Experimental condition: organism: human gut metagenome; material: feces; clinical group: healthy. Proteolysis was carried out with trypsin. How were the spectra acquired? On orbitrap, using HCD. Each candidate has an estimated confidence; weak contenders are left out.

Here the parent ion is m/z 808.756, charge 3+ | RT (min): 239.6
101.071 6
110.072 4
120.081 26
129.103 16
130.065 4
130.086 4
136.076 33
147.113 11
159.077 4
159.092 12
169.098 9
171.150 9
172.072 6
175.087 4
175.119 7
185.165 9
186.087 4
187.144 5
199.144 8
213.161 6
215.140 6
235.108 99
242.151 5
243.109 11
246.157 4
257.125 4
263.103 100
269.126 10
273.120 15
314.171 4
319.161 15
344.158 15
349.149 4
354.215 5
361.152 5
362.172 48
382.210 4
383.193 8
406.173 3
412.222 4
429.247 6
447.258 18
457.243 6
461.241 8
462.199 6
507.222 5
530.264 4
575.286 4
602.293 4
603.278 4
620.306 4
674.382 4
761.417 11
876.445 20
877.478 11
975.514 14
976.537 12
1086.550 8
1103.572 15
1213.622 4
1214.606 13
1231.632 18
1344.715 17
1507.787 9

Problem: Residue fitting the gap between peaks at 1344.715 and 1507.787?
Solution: The distance between the peaks is 163.072, which fits the residue mass of tyrosine (Y), 163.063.

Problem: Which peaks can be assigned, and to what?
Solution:
y1 +K	147.113
y3 +GD	319.161
y4 +K	447.258
y6 +NI	674.382
y7 +S	761.417
y8 +D	876.445
y9 +V	975.514
y10 +Q	1103.572
y11 +Q	1231.632
y12 +L	1344.715
y13 +Y	1507.787
b2 +DF	263.103
b3 +V	362.172
b4 +V	461.241
y1-18	129.103
y1-17	130.086
y4-18	429.247
y10-17	1086.550
y11-18	1213.622
y11-17	1214.606
b3-18	344.158
a2	235.108
internal TG	159.077
internal VV-28	171.150
internal GN	172.072
internal VL-28	185.165
internal NA	186.087
internal LT-28	187.144
internal VV	199.144
internal VL	213.161
internal LT	215.140
internal LQ	242.151
internal GNA	243.109
internal QQ	257.125
internal TGN	273.120
internal NAY	349.149
internal GNAY	406.173
imm Q	101.071
imm F	120.081
imm Y	136.076

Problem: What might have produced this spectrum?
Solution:
1. DFVVLTGNAYLQQVDSNIKGDK, probability 0.99